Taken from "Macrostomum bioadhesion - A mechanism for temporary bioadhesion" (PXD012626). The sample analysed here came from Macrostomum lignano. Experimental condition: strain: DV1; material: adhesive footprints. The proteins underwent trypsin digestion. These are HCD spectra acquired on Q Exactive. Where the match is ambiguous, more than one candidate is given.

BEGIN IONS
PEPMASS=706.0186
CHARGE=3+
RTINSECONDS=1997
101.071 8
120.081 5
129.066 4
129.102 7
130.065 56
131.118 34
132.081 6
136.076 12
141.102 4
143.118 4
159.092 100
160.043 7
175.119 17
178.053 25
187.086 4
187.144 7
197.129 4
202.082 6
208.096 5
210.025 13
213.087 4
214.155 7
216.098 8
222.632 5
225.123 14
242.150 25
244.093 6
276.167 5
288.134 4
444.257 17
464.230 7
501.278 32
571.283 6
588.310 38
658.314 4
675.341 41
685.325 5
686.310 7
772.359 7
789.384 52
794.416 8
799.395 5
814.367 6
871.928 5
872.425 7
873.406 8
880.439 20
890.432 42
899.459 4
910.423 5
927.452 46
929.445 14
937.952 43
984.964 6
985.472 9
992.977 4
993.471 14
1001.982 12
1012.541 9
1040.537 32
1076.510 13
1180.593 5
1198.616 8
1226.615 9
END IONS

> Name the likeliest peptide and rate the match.
IQDGDRIEIWTNSSGPATR, confident, 99%

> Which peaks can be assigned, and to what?
imm. Q 101.071, imm. W 159.092, y1 175.119, int. NS 202.082, a2 214.155, int. TN 216.098, y4^2+ 222.632, b2-17 225.123, b2 242.150, int. QD 244.093, y2 276.167, int. WT 288.134, y4 444.257, b8^2+ 464.230, y5 501.278, y6-17 571.283, y6 588.310, y7-17 658.314, y7 675.341, b6 685.325, y8-17 772.359, y8 789.384, y14^2+ 794.416, y16-17^2+ 871.928, y9-18 872.425, y9-17 873.406, y16^2+ 880.439, y9 890.432, a8 899.459, b8-17 910.423, b8 927.452, y17-17^2+ 929.445, y17^2+ 937.952, y18-18^2+ 992.977, y18-17^2+ 993.471, y18^2+ 1001.982, a9 1012.541, b9 1040.537, y10 1076.510, a10 1198.616, b10 1226.615

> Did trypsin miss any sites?
1, namely after R6.

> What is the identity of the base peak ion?
You are looking at imm. W at m/z 159.092, which corresponds to the immonium ion of tryptophan.

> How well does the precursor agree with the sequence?
The theoretical m/z is 706.0188, which gives an error of -0.2 ppm.